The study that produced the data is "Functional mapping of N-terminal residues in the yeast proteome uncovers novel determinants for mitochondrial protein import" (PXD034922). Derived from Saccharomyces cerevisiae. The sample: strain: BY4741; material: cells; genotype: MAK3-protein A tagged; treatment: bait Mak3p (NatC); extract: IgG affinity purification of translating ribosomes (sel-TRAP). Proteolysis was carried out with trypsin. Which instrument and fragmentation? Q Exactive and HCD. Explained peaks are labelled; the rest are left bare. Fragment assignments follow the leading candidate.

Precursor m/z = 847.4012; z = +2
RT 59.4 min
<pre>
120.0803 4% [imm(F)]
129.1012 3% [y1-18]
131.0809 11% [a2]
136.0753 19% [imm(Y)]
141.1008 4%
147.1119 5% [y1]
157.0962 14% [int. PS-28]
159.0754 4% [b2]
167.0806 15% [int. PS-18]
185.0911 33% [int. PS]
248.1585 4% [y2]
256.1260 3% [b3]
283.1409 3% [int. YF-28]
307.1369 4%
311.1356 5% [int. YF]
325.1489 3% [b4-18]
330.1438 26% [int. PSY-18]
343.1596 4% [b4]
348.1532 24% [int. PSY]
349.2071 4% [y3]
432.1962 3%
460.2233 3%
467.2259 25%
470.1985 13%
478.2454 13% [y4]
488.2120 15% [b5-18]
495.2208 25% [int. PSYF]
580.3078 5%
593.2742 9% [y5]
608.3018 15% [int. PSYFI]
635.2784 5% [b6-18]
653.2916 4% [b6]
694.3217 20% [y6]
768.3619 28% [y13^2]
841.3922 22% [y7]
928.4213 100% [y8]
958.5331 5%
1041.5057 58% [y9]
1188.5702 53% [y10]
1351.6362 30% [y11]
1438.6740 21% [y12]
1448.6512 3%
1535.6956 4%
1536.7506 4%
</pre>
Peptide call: SAPSYFISFTDETTK
Match confidence: very strong
PTMs: none
Molecular formula: C77H112N16O27
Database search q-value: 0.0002